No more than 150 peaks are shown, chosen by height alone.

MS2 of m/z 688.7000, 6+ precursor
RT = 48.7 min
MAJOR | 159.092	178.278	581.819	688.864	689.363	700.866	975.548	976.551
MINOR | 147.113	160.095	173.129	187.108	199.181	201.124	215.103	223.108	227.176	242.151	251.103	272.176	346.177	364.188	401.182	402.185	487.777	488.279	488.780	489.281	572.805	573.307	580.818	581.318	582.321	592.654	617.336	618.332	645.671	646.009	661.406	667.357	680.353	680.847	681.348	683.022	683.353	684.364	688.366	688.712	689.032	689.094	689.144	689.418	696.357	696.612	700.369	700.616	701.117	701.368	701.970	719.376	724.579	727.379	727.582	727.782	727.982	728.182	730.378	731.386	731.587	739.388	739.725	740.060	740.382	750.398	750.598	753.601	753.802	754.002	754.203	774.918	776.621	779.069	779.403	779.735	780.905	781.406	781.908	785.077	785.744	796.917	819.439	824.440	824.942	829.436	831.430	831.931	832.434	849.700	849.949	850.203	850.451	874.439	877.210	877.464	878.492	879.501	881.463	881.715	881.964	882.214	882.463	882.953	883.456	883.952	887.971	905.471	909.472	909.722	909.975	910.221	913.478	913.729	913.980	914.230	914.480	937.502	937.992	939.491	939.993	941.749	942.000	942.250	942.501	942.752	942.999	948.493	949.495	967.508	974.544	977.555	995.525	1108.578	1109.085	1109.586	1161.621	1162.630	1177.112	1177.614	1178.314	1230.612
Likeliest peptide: YSILQQTPRSPGLFSVHPSTGVITTVSHYLDREVVDK
Certainty: 90%
Alternatives: n/a
Mass error: +1.8 ppm | Intensity explained: 12% | Backbone bonds with an ion: 11 of 36 | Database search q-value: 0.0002 | From protein: Desmocollin-3 (DSC3, Q14574) | Observed mass: 4126.156 Da | Order not fixed by the main ion series: Y1-S2, L4-V16, P18-G21, S27-D36
Ions assigned: 831.430 is y14^2, 346.177 is b3-H2O, 223.108 is a2, 251.103 is b2, 831.931 is y14^2 M+1, 680.847 is y11^2, 780.905 is y13^2, 781.406 is y13^2 M+1, 1109.085 is y20^2 M+1, 832.434 is y14^2 M+2, 1108.578 is y20^2, 681.348 is y11^2 M+1, 739.725 is y20^3 M+1, 1109.586 is y20^2 M+2, 739.388 is y20^3, 913.478 is b8-H2O, 781.908 is y13^2 M+2, 887.971 is b16^2, 1177.614 is b22^2 M+1, 147.113 is y1, 785.077 is b22^3, 1177.112 is b22^2, 364.188 is b3, 829.436 is b15-H2O^2, 740.060 is y20^3 M+2, 937.502 is y16^2, 730.378 is y12^2

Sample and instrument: The study's record names Homo sapiens and Mus musculus. The protein sample was treated with trypsin for digestion. Instrument used: Orbitrap Fusion Lumos. Fragmentation used: HCD.